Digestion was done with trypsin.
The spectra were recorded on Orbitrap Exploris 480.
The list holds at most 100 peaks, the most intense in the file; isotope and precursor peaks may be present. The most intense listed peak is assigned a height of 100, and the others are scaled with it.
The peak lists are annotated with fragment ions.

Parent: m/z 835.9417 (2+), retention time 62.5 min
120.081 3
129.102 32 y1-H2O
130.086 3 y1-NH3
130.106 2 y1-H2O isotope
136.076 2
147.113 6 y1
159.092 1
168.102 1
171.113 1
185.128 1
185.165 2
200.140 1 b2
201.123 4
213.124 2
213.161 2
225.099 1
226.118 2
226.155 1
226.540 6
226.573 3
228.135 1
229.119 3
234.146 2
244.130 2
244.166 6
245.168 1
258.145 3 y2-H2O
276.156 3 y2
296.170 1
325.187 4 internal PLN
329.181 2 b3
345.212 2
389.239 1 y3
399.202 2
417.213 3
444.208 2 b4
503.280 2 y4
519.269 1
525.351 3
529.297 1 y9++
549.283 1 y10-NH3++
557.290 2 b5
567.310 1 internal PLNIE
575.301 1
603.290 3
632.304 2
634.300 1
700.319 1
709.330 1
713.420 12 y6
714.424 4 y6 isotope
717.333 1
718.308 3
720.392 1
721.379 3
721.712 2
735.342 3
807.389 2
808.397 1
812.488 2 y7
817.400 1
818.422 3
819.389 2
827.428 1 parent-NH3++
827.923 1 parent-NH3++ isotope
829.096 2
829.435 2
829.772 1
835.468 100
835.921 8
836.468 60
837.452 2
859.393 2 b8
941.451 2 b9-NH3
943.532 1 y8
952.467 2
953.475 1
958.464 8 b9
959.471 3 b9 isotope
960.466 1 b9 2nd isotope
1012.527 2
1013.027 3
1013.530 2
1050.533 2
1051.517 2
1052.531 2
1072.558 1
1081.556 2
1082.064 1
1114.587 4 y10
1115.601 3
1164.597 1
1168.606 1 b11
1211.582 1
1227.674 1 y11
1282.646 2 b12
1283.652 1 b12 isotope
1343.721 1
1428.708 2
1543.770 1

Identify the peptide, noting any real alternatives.
KAEDIGNMVPLNIEK (very strong)

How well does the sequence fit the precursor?
With a calculated m/z of 835.9427, the error comes to -1.2 ppm.

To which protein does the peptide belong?
ABC transporter substrate-binding protein (ENT78_10490, A0A7V4KFC6), residues 78 to 92.

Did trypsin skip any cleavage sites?
The chain stayed uncut after K1, which makes 1.

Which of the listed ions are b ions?
b2, b3, b4, b5, b8, b9, b11 and b12.